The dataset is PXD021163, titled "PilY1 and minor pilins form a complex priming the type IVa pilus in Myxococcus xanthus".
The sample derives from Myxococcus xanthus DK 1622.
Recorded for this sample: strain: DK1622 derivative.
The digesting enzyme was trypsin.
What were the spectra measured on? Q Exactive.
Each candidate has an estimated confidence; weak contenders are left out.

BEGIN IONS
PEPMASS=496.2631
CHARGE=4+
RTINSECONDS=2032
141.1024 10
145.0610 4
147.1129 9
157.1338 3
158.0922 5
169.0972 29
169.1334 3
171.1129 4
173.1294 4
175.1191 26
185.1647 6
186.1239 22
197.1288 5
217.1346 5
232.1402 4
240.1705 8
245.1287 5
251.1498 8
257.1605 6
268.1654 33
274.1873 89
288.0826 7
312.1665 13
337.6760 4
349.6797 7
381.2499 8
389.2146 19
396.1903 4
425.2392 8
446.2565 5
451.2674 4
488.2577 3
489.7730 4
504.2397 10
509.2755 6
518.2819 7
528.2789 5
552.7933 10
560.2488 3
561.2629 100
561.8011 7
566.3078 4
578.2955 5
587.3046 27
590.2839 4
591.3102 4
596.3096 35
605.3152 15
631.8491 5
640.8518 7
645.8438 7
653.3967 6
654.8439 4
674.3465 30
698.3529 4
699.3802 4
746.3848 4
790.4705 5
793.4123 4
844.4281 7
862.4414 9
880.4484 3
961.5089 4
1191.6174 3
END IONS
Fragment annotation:
175.1191	y1 +R
274.1873	y2 +V
389.2146	y3 +D
504.2397	y4 +D
561.2629	y5 +G
674.3465	y6 +I
337.6760	y6++
145.0610	b2 +GS
653.3967	b7
446.2565	b9++ +HT
489.7730	b10++ +S
518.2819	b11++ +G
561.8011	b12++ +S
605.3152	b13++ +S
654.8439	b14++ +V
158.0922	y1-NH3
257.1605	y2-NH3
312.1665	b4-H2O
961.5089	b10-NH3
509.2755	b11-H2O++
552.7933	b12-H2O++
1191.6174	b13-H2O
596.3096	b13-H2O++
645.8438	b14-H2O++
171.1129	internal IG
186.1239	internal GK
251.1498	internal LH
288.0826	internal GDD
Sequence: GSGKPLLHTSGSSVIGDDVR
P(correct): 0.99
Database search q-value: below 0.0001; Protein: Male sterility protein-like protein (MXAN_5469, Q1D161); Position in protein: 89-108; Protein's organism: Myxococcus xanthus; Stretches of unproven order: G1-S2, G3-L7, H8-T9